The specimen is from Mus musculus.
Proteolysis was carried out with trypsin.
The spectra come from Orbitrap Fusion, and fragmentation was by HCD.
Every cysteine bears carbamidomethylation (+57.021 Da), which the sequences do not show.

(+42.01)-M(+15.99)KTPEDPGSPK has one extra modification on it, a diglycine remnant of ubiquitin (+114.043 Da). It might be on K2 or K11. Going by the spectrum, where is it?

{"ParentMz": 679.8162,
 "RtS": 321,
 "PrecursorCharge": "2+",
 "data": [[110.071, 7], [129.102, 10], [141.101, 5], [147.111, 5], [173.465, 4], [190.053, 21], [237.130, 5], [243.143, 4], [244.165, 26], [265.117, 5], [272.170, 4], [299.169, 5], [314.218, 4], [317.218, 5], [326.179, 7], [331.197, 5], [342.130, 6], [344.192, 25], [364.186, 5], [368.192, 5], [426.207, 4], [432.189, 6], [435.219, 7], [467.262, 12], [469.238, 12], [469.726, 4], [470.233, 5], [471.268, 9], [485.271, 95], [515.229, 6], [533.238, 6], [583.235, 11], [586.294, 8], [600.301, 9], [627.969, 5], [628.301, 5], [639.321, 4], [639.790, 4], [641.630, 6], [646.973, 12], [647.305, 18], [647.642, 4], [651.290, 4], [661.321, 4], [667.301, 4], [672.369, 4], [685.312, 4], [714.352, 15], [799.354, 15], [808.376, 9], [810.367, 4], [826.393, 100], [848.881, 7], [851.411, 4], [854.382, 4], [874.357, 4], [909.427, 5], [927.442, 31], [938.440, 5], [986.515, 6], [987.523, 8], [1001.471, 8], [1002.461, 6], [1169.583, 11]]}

(+42.01)-M(+15.99)K(+114.04)TPEDPGSPK, with K2 as the site. y(5)+ at 485.271, y(8)+ at 826.393 and y(9)+ at 927.442 will fit K2 but will not fit K11.

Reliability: 99%
Interpreted peaks: {"y(1)-H2O+": 129.102, "y(1)+": 147.111, "b(1)+": 190.053, "y(5)++": 243.143, "y(2)+": 244.165, "internal K(+114.04)T-H2O": 326.179, "y(3)+": 331.197, "internal PED": 342.130, "internal K(+114.04)T": 344.192, "b(2)-CH4SO+": 368.192, "b(2)+": 432.189, "y(5)-H2O+": 467.262, "b(3)-CH4SO+": 469.238, "y(5)+": 485.271, "b(3)-H2O+": 515.229, "b(3)+": 533.238, "internal PEDPGS": 583.235, "y(6)+": 600.301, "y(8)-H2O+": 808.376, "b(6)-CH4SO+": 810.367, "y(8)+": 826.393, "b(6)+": 874.357, "y(9)-H2O+": 909.427, "y(9)+": 927.442, "y(10)+": 1169.583}